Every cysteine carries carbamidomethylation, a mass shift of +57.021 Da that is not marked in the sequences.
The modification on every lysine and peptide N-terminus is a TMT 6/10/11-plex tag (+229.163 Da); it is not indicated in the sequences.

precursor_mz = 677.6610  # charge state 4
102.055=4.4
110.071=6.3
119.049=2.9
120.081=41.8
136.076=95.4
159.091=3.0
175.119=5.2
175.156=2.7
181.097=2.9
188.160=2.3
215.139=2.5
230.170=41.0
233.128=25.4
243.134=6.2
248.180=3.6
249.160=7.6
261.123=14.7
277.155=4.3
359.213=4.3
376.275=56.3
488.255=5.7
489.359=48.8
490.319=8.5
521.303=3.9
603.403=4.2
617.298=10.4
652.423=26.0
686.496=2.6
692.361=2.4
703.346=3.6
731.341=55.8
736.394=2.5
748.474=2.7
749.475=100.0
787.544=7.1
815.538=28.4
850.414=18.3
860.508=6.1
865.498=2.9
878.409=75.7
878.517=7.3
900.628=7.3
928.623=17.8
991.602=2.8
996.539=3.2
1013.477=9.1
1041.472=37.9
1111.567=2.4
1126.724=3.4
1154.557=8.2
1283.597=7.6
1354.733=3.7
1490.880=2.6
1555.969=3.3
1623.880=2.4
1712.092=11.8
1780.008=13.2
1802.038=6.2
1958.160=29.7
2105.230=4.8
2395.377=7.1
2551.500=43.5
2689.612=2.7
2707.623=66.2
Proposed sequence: VKELPTLKDMDFLNK
Assignment confidence: 99%
Could also be: none close
Molecular formula: C113[13C]16H215N23[15N]4O32S; Theoretical neutral mass: 2706.6165 Da; Precursor error: -0.6 ppm; Bond coverage: 11 of 14; Neutral mass: 2706.615 Da; Stretches of unproven order: V1-K2, P5-T6, L7-K8
Interpreted peaks:
2707.623  precursor
376.275  y1
120.081  immonium F
230.170  whole tag
1958.160  b11
815.538  b3
928.623  b4
1780.008  y11
1712.092  b9
490.319  y2
900.628  a4
787.544  a3
2105.230  b12
102.055  immonium E
603.403  y3
1126.724  b6
996.539  y6
865.498  y5
686.496  b2
1111.567  y7

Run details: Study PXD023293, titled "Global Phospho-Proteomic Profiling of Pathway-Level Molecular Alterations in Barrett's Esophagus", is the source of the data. Taxonomy: Homo sapiens. Conditions of this sample: material: esophageal biopsy; multiplexed: Barrett's esophagus, paired adjacent normal and non-Barrett's control biopsies. Proteins were cut into peptides with trypsin. The experiment used Q Exactive HF-X as its mass spectrometer. Multiply charged fragments may be listed at their singly charged m/z, since the data were charge-deconvoluted.